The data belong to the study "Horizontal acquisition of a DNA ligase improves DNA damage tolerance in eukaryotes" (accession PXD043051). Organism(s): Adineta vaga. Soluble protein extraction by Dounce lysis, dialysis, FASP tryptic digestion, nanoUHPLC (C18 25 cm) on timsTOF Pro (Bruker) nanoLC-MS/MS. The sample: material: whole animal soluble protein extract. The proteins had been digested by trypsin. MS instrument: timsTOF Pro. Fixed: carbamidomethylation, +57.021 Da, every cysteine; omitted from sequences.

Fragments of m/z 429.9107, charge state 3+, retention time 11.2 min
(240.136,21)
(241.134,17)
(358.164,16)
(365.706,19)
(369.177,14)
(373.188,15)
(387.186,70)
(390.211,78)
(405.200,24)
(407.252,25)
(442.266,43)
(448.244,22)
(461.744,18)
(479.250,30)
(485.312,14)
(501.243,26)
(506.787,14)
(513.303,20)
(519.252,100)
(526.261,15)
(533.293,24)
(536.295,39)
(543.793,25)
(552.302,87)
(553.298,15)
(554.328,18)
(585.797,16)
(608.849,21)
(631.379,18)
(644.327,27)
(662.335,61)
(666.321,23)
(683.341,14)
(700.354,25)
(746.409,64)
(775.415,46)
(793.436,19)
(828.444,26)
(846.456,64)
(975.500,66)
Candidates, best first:
* ALKEALEKEEK, probability 0.99
Elemental formula: C56H98N14O20; Monoisotopic mass: 1286.7082 Da; Precursor mass error: +1.6 ppm; Explained intensity: 49%; Backbone bonds with an ion: 8 of 10; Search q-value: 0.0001; Measured neutral mass: 1286.710 Da
Annotation: 387.186 is y3-H2O+ | 405.200 is y3+ | 442.266 is b4+ | 479.250 is y8-H2O++ | 485.312 is a5+ | 506.787 is b9++ | 513.303 is b5+ | 533.293 is y4+ | 543.793 is y9-NH3++ | 552.302 is y9++ | 644.327 is y5-H2O+ | 662.335 is y5+ | 775.415 is y6+ | 828.444 is y7-H2O+ | 846.456 is y7+ | 975.500 is y8+